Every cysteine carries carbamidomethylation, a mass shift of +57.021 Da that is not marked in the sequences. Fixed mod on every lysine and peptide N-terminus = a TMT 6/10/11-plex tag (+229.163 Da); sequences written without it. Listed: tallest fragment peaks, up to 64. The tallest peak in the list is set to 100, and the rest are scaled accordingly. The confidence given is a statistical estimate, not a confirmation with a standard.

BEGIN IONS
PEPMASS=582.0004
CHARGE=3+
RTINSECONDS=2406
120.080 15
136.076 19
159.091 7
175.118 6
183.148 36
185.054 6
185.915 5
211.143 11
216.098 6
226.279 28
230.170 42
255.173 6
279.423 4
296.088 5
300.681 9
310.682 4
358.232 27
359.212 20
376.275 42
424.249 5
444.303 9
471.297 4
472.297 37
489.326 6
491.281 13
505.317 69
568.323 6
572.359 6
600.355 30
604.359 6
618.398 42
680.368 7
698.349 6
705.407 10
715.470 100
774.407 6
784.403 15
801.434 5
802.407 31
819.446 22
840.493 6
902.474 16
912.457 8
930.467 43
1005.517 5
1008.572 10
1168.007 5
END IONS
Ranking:
* EIQDSQVPLEK, probability 0.99
Modified residues: only the fixed ones; Calculated monoisotopic mass: 1742.9820 Da; Share of listed intensity explained: 60%; Bond coverage: 9 of 10; Observed mass: 1742.979 Da; Stretches of unproven order: D4-S5
Peak annotations: 183.15 PL-CO internal | 211.14 PL internal | 216.10 SQ internal | 230.17 intact tag | 358.23 y_4++ | 359.21 b_1 | 376.28 y_1 | 444.30 a_2 | 472.30 b_2 | 505.32 y_2 | 572.36 a_3 | 600.36 b_3 | 618.40 y_3 | 698.35 b_4-NH3 | 784.40 b_5-H2O | 802.41 b_5 | 902.47 a_6 | 912.46 b_6-H2O | 930.47 b_6

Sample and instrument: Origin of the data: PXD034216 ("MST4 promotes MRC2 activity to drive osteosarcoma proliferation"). This one is from Homo sapiens. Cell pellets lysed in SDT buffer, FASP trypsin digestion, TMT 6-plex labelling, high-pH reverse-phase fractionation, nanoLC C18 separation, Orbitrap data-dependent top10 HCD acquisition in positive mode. Recorded for this sample: strain: SaOS-2; material: osteosarcoma cells; tmt mix: MST4 overexpression and empty vector control, three replicates each. Protein digestion was performed with trypsin. Acquisition: HCD on Orbitrap Fusion.